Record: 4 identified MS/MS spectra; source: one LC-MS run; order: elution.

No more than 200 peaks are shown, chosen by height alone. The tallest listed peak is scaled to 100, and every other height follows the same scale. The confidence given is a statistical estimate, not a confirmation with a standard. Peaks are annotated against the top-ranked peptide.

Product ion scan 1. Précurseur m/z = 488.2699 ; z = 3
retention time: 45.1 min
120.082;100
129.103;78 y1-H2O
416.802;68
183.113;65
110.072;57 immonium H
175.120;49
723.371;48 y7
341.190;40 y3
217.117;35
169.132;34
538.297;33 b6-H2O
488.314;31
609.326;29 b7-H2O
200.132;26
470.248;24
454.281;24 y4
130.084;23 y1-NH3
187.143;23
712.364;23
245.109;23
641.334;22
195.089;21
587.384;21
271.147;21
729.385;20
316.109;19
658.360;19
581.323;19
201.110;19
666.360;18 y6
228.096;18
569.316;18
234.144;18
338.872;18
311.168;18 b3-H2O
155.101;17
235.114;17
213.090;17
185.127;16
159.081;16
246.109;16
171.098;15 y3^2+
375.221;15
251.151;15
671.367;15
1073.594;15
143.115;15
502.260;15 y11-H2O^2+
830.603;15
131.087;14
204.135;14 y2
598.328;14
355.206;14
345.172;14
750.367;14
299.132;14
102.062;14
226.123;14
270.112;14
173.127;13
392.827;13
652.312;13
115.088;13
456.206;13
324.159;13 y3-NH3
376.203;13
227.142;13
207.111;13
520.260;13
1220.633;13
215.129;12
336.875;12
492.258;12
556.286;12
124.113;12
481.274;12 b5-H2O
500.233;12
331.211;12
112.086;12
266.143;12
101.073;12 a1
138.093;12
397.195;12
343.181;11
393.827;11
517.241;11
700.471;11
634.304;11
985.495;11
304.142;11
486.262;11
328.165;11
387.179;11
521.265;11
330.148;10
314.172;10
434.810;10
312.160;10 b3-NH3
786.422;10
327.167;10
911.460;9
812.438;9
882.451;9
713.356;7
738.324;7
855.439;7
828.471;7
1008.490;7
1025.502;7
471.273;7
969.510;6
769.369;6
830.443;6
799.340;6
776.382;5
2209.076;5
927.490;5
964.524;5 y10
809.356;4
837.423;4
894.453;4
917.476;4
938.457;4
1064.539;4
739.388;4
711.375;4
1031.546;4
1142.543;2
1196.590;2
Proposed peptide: QVTIGGAIGPDIHGK
Confidence: probable
Modifications: none
Formula: C64H107N19O20
Error: -4.2 ppm
Cleavages seen: 6 of 14
Taxon: Corynebacterium glutamicum
Order taken from the database: Q1-G5, G6-I8, P10-D11, G14-K15

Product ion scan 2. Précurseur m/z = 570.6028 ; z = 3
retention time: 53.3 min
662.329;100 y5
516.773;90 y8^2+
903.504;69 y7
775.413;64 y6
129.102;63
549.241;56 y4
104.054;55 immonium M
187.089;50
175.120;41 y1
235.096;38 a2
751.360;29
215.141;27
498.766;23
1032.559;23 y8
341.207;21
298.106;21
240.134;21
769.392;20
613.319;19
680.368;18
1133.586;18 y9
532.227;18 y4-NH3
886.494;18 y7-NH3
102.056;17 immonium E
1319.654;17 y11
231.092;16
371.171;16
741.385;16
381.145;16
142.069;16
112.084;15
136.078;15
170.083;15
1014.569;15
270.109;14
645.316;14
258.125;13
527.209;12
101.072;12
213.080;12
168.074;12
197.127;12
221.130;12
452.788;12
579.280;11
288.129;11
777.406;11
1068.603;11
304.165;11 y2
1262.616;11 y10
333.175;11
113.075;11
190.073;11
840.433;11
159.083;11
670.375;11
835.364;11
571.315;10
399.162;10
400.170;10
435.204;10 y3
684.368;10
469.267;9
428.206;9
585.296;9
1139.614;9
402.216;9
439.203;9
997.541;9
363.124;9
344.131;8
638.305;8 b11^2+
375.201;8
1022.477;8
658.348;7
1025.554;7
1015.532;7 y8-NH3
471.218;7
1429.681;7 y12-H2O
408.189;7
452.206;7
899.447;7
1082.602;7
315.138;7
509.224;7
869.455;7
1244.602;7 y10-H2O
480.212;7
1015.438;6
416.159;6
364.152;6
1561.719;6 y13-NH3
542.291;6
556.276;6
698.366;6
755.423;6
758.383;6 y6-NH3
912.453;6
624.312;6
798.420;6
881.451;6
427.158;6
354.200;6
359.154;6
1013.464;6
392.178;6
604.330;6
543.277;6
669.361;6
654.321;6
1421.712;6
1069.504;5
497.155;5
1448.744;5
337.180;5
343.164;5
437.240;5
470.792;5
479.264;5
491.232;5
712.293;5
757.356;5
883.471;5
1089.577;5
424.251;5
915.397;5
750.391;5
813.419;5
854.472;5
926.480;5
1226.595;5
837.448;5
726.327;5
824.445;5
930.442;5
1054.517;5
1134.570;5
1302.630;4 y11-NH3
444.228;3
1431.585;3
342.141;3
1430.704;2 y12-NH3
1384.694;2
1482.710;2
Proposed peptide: MMQGETEKLLNMER
Confidence: confident
Modifications: none
Formula: C69H120N20O24S3
Error: -4.7 ppm
Cleavages seen: 11 of 13
Taxon: Corynebacterium glutamicum
Order taken from the database: M1-Q3

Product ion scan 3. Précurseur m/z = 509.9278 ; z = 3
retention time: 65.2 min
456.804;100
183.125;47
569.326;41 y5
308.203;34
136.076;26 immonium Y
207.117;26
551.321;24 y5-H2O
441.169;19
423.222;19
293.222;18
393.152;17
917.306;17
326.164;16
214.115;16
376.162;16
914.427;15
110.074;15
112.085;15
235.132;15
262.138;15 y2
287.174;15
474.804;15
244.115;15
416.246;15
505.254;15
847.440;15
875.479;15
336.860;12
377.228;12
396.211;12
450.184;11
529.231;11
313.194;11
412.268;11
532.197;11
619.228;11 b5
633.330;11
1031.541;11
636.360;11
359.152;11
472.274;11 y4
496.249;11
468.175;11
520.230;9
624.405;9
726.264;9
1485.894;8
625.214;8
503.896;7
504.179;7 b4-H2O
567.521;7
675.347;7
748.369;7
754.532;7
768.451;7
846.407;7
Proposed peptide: ENYDPIQVPPLDK
Confidence: probable
Modifications: none
Formula: C69H106N16O23
Error: -0.1 ppm
Cleavages seen: 4 of 12
Taxon: Corynebacterium glutamicum
Order taken from the database: E1-P5, I6-V8, P10-L11, D12-K13

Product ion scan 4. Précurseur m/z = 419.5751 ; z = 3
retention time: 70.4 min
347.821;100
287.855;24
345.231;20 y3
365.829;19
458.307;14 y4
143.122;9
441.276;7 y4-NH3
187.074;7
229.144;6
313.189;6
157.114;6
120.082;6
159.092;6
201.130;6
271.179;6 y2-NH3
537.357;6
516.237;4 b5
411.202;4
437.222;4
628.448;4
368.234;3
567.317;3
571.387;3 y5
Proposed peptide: VETGELGIIGLR
Confidence: probable
Modifications: none
Formula: C55H97N15O18
Error: -8.0 ppm
Cleavages seen: 4 of 11
Taxon: Corynebacterium glutamicum
Order taken from the database: V1-E5, L6-G7, G10-R12

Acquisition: Sample species: Corynebacterium glutamicum ATCC 13032. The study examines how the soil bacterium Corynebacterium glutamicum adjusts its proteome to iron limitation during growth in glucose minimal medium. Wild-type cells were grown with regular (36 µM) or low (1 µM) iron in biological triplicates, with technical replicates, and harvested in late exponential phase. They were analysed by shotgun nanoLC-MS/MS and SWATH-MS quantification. Sample details: strain: ATCC 13032; genotype: wild type; material: cells; medium: glucose minimal medium; time: late exponential phase; treatment: regular iron; dose: 36 µM iron. The proteins had been digested by trypsin. Measured on TripleTOF 6600.